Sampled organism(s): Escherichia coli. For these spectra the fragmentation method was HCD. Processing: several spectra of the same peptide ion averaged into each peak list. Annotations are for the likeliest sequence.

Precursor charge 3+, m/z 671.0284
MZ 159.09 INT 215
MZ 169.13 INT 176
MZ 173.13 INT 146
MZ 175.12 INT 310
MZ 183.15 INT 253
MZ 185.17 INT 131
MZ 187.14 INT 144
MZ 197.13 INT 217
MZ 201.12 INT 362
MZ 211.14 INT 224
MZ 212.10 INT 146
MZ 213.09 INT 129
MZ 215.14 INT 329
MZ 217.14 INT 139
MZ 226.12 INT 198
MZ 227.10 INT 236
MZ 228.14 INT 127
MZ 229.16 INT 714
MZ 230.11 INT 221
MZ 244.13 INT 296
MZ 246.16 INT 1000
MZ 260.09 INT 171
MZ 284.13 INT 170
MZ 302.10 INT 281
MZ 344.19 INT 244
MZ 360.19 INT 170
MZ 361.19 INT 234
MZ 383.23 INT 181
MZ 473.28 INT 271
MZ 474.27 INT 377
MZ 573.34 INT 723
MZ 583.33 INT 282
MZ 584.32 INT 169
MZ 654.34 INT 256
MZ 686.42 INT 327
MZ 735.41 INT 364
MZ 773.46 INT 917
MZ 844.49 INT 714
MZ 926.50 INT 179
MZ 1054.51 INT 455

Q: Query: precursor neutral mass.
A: 2010.063 Da [(m/z − 1.00728) × 3].

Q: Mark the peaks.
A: 175.12 (y1 +R); 246.16 (y2 +A); 361.19 (y3 +D); 474.27 (y4 +L); 573.34 (y5 +V); 686.42 (y6 +L); 773.46 (y7 +S); 844.49 (y8 +A); 213.09 (b2 +DP); 654.34 (b6); 1054.51 (b10); 735.41 (b7-H2O); 173.13 (int SL-CO); 201.12 (int SL); 302.10 (int ADD)

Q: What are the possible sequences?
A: DPKIEAVADDLASLVLDAR
Chance of being right: 99%

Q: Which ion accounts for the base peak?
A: The signal at m/z 246.16 corresponds to y2, namely the last 2 residues (AR), charge 1+.

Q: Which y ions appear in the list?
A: y1, y2, y3, y4, y5, y6, y7 and y8.

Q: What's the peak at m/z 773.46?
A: m/z 773.46 is assigned as y7, that is, the last 7 residues (SLVLDAR), charge 1+.